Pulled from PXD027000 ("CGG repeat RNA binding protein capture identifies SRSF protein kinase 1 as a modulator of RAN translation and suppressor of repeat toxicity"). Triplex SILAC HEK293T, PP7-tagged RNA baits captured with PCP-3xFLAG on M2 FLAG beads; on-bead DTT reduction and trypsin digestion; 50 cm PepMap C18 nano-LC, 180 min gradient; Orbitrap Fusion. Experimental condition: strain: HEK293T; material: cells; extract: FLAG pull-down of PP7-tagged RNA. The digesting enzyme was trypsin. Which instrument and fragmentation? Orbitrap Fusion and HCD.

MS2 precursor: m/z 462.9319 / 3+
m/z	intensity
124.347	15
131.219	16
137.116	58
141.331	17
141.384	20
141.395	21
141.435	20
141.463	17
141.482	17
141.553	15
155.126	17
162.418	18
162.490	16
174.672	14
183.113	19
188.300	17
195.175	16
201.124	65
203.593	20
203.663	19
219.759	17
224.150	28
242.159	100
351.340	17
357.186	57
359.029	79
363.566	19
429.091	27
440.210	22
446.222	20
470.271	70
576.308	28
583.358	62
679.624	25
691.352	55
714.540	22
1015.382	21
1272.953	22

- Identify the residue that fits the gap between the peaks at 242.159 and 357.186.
  Gap: 115.027 | Match: aspartate (D) | Residue mass: 115.027

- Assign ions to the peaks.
  155.13 (y1 +K[Label:13C(6)15N(2)]), 242.16 (y2 +S), 357.19 (y3 +D), 470.27 (y4 +L), 583.36 (y5 +L), 691.35 (b6), 137.12 (y1-H2O), 224.15 (y2-H2O), 201.12 (a2)

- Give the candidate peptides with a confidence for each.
  DIK[Label:13C(6)15N(2)]PDNLLLDSK[Label:13C(6)15N(2)] (almost certain)

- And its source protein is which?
  Serine/threonine-protein kinase 38 (STK38, Q15208), residues 212 to 223.

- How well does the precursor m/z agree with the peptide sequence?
  From the calculated m/z, 462.9318, an error of +0.1 ppm follows.